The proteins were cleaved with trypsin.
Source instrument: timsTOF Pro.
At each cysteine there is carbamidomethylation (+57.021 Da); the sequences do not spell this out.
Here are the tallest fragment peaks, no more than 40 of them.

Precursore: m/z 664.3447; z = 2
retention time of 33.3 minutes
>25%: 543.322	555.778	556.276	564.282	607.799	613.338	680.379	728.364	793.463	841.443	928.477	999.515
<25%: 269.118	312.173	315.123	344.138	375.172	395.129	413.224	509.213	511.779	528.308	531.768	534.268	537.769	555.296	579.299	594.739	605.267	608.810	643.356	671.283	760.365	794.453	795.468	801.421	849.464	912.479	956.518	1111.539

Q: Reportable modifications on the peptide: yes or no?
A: The answer is no.

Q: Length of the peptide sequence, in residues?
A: A total of 12 residues.

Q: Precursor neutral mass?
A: The neutral mass is 1326.675 Da, from (m/z − 1.00728) × 2.

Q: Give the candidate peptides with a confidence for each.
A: LSQASLDSITHR
ID confidence: confident

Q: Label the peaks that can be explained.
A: 312.17 -> y2+; 413.22 -> y3+; 555.78 -> y10-NH3++; 556.28 -> y10-NH3++ iso1; 564.28 -> y10++; 607.80 -> y11++; 613.34 -> y5+; 728.36 -> y6+; 841.44 -> y7+; 928.48 -> y8+; 999.52 -> y9+

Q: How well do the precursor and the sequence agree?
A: Calculation gives m/z 664.3519, hence an error of -10.8 ppm.

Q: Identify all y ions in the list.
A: y2, y3, y5, y6, y7, y8, y9, y10 and y11.